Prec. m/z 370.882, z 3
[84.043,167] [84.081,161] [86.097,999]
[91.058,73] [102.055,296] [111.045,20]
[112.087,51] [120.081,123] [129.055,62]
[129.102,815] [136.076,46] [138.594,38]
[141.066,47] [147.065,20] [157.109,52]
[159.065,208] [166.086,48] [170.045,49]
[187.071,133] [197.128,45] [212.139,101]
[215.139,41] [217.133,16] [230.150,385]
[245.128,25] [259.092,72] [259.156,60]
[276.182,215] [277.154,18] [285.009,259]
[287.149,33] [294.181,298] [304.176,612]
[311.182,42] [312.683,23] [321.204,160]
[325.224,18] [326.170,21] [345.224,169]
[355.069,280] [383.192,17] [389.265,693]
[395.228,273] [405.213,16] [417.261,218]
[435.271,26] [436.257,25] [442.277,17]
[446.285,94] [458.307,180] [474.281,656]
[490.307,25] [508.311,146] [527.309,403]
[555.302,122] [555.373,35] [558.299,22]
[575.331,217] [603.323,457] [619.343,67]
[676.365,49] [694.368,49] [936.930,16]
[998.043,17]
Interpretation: RFIGELTKF (99%)
Modifications: none
Calculated monoisotopic mass: 1109.6233 Da
Backbone bonds with an ion: 7 of 8
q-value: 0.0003
Protein's organism: Homo sapiens
Neutral mass: 1109.624 Da
Order taken from the database: R1-F2
Peak assignments:
  84.081 imm. K-NH3
  86.097 imm. L/I
  102.055 imm. E
  112.087 imm. R-NH3
  120.081 imm. F
  166.086 y(1)
  187.071 int GE
  197.128 int LT-H2O
  212.139 int TK-H2O
  215.139 int LT
  230.150 int TK
  276.182 a(2)
  277.154 y(2)-NH3
  287.149 b(2)-NH3
  294.181 y(2)
  304.176 b(2)
  389.265 a(3)
  395.228 y(3)
  417.261 b(3)
  446.285 a(4)
  474.281 b(4)
  508.311 y(4)
  575.331 a(5)
  603.323 b(5)
  619.343 y(5)-H2O
  676.365 y(6)-H2O
  694.368 y(6)

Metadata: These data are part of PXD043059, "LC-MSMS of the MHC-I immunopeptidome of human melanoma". Source organism: Homo sapiens. Experimental condition: extract: MHC class I immunoprecipitated peptides. No protease was added before measurement. Tandem mass spectra were obtained on orbitrap.